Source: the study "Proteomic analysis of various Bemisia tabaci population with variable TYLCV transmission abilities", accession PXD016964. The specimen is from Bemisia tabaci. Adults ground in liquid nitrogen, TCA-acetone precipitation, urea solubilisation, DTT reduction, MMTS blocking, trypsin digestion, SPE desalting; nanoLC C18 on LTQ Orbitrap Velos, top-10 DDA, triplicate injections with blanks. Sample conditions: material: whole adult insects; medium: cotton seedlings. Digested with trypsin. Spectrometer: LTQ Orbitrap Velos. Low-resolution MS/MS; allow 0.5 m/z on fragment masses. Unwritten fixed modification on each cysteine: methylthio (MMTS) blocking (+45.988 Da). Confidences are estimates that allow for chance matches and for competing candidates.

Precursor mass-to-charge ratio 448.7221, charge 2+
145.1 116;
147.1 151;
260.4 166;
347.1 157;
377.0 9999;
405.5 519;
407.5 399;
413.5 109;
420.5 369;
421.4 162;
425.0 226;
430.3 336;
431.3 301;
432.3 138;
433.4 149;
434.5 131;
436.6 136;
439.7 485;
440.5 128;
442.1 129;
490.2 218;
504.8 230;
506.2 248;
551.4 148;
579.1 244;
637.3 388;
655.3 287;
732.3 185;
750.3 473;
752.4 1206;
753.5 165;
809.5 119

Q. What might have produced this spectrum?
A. SGPCVFLK - 0.99

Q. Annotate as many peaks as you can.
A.
mz,ion
377.0,y6++
752.4,y6+
405.5,y7++
439.7,precursor-H2O++
750.3,b7+
637.3,b6+
655.3,y5+
490.2,b5+
753.5,y6+ 13C
147.1,y1+

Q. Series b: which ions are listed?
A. b5, b6 and b7.

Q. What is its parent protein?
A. Sodium/potassium-transporting ATPase subunit beta-2 (BEMITA_LOCUS11943, A0A9P0AI34), residues 185 to 192.

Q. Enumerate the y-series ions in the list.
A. y1, y5, y6 and y7.

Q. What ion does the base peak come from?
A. The peak at m/z 377.0 belongs to y6++, i.e. the last 6 residues (PCVFLK), charge 2+.